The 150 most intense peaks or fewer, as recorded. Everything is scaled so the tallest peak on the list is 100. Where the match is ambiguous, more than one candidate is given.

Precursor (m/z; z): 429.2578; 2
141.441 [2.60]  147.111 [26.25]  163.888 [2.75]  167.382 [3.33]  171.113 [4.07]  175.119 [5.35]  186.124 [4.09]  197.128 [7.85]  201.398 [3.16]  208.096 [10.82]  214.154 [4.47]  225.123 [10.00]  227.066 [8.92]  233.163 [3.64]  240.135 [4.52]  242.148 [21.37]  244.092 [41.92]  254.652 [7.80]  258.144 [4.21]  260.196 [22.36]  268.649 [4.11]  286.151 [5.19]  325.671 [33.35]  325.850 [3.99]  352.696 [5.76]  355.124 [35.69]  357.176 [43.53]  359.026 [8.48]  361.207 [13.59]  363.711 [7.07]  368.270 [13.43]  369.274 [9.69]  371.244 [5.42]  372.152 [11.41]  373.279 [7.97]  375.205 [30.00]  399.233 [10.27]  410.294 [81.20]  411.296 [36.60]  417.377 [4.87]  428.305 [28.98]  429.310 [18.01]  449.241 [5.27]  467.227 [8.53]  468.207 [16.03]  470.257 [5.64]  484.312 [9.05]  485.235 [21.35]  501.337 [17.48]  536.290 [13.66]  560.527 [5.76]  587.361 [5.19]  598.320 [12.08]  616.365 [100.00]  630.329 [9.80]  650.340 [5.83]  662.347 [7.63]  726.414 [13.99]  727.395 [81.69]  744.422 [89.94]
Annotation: 147.111 y1, 214.154 a2, 225.123 b2-NH3, 242.148 b2, 244.092 internal QD, 260.196 y2, 357.176 b3, 363.711 y6-H2O 2+, 372.152 internal QDQ, 373.279 y3, 467.227 b4-H2O, 468.207 b4-NH3, 470.257 internal DQLI, 484.312 y4-NH3, 485.235 b4, 501.337 y4, 598.320 b5, 616.365 y5, 726.414 y6-H2O, 727.395 y6-NH3, 744.422 y6
Assignment: LQDQLIK
Confidence: 99%
Also possible: none close
Mods: none | Molecular formula: C38H68N10O12 | Calculated mass: 856.5018 Da | Mass error: -0.9 ppm | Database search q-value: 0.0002 | Precursor neutral mass: 856.501 Da

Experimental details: The sample material stems from Arabidopsis thaliana. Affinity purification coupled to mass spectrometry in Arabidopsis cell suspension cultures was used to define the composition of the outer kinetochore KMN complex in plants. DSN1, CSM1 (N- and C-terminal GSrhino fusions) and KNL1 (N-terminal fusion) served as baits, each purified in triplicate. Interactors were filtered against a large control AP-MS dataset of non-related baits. Sample details: material: cell suspension culture; extract: GSrhino affinity purification, on-bead digest. The peptides come from proteins digested with trypsin. Data acquired on Q Exactive.